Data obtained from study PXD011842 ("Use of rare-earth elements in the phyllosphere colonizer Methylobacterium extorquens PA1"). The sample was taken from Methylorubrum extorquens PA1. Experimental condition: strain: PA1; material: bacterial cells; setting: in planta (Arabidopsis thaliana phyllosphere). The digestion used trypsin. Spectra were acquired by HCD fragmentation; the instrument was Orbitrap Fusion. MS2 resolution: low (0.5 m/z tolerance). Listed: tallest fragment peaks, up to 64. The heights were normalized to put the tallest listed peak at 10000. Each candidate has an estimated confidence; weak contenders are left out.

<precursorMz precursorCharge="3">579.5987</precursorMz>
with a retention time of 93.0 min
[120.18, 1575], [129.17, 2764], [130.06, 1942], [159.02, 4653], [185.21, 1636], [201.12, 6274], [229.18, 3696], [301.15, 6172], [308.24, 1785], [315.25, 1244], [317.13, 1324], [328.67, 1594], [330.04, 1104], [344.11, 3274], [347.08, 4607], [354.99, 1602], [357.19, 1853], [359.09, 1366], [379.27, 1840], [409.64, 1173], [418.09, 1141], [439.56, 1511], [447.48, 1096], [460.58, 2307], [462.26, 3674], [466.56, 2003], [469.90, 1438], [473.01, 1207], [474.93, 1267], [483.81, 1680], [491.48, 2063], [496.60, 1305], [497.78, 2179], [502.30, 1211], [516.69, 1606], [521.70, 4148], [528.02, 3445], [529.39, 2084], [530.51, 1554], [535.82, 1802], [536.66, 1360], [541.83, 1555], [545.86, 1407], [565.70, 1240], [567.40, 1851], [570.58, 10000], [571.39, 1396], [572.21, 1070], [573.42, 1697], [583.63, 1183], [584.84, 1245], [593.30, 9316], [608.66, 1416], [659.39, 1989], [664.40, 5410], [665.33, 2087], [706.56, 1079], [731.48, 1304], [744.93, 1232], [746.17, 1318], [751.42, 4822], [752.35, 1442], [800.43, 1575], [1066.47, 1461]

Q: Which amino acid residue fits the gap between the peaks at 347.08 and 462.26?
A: The peaks are 115.18 apart, matching aspartate (D) with residue mass 115.03.

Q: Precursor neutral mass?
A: Subtract 1.00728 from the m/z and multiply the result by 3: 1735.774 Da.

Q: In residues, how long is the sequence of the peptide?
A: Residues: 15.

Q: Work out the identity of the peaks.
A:
y3	347.08
y4	462.26
y5	593.30
y6	664.40
y7	751.42
y9	1066.47
y10^2	583.63
b2	229.18
b7	800.43
b13^2	731.48
a2	201.12
imm(W)	159.02
y6 13C	665.33
y7 13C	752.35

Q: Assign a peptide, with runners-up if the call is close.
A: DLVEDVEWSAMDATR (very strong)

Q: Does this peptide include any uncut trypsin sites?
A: It has none.

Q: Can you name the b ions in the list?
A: b2, b7 and b13.

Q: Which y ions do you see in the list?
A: y3, y4, y5, y6, y7, y9 and y10.

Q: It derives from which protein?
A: 2-isopropylmalate synthase (leuA, A0A2N9AQT8), residues 138 to 152.